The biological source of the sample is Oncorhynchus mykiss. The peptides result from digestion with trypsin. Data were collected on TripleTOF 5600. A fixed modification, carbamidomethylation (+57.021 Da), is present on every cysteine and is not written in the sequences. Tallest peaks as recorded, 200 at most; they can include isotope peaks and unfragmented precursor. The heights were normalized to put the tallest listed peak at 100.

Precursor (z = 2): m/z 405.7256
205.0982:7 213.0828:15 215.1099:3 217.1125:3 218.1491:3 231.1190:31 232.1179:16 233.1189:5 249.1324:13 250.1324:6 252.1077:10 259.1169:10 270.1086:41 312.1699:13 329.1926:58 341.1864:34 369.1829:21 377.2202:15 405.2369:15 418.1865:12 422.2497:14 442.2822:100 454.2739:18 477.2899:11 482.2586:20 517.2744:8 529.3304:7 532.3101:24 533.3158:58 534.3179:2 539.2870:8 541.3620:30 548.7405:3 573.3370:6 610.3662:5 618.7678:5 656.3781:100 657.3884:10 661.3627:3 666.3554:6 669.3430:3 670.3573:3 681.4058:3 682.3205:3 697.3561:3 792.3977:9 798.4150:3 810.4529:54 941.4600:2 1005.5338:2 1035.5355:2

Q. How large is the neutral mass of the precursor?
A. From (m/z − 1.00728) × 2 we get 809.437 Da.

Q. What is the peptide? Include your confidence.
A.
1. GPDVLGPR | firm

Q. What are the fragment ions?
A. 329.1926 is y(3); 442.2822 is y(4); 656.3781 is y(6); 377.2202 is y(7)++; 270.1086 is b(3); 369.1829 is b(4); 482.2586 is b(5); 539.2870 is b(6); 312.1699 is y(3)-NH3; 341.1864 is a(4); 810.4529 is p

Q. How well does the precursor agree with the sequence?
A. m/z calculated: 405.7271. Resulting error: -3.6 ppm.

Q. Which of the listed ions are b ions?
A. b3, b4, b5 and b6.

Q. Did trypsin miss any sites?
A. It has none.

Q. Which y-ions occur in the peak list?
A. y3, y4, y6 and y7.